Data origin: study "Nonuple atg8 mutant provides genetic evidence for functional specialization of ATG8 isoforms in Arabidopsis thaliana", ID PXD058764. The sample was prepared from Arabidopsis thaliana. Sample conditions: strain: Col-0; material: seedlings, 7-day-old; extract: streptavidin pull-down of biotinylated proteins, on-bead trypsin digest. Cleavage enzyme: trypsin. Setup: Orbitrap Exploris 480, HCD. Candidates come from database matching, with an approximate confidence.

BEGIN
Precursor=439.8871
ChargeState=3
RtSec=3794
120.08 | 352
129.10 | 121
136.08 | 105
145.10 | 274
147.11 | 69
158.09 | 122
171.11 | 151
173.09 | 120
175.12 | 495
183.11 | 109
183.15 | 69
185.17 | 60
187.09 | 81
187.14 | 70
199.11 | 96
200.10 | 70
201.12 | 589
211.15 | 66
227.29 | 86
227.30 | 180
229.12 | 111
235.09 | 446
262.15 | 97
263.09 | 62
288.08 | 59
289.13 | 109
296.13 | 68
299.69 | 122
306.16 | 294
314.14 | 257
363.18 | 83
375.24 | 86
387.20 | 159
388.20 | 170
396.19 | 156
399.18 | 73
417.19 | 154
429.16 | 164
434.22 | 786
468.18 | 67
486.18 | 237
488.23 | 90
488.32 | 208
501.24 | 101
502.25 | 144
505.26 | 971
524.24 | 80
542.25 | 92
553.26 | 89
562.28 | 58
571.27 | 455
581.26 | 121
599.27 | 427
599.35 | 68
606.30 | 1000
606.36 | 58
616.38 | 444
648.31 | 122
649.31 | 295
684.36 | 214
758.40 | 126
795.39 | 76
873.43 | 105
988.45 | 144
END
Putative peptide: LPTDDGLTAQMR 99%
Formula: C54H92N16O20S
Monoisotopic mass: 1316.6395 Da
Error: +0.0 ppm
Bonds covered: 8 of 11
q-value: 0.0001
Neutral mass: 1316.639 Da
Interpreted peaks:
- y5, 606.30
- y4, 505.26
- y3, 434.22
- y1, 175.12
- a6, 571.27
- b6, 599.27
- y2, 306.16
- int(TA-CO), 145.10
- int(PTD), 314.14
- int(PTDDG), 486.18
- int(PTDD), 429.16
- y3-NH3, 417.19
- int(GL), 171.11
- y9-H2O, 988.45
- y7-H2O, 758.40
- y1-NH3, 158.09
- b6-H2O, 581.26
- int(TA), 173.09
- y2-NH3, 289.13
- y8-H2O, 873.43
- int(PT), 199.11
- b5, 542.25
- y4-NH3, 488.23
- b5-H2O, 524.24
- b8-H2O, 795.39
- int(AQ), 200.10
- a2, 183.15
- int(PTD-H2O), 296.13
- b2, 211.15
- int(DDG), 288.08